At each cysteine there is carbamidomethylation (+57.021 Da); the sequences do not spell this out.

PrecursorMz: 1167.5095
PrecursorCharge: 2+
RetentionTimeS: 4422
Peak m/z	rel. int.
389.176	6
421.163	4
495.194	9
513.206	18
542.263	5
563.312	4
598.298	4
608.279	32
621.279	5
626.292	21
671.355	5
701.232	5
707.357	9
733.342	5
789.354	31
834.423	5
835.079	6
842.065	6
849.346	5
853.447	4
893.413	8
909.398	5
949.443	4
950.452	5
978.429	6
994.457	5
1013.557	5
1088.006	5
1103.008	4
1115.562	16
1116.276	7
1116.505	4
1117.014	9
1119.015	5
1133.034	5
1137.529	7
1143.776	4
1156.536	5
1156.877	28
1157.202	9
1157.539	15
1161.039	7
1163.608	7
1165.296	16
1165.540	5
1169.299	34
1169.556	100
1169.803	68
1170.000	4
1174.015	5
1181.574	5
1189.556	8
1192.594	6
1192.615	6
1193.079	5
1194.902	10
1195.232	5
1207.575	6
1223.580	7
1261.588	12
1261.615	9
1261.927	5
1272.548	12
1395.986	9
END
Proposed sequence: [-17.0265]-QWNTLYLCGTDEYGTATETK - fairly high
Calculated mass: 2333.0158 Da
Error: -4.9 ppm
Intensity explained: 20%
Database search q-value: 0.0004
From protein: Methionine--tRNA ligase, cytoplasmic (MARS1, P56192)
Protein positions: 302-321
Precursor neutral mass: 2333.004 Da
Stretches of unproven order: Q1-T4, L7-C8, T10-Y13, G14-K20
Assigned peaks: 495.19 is b4-H2O | 513.21 is b4 | 598.30 is a5 | 608.28 is y11²⁺ | 626.29 is b5 | 707.36 is y7 | 789.35 is b6 | 1103.01 is y19-H2O²⁺ | 1272.55 is y12

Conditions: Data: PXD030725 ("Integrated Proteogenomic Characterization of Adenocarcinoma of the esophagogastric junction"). Sampled organism(s): Homo sapiens. Sample conditions: material: esophagogastric junction tissue. enzyme=trypsin. Acquired on autoflex.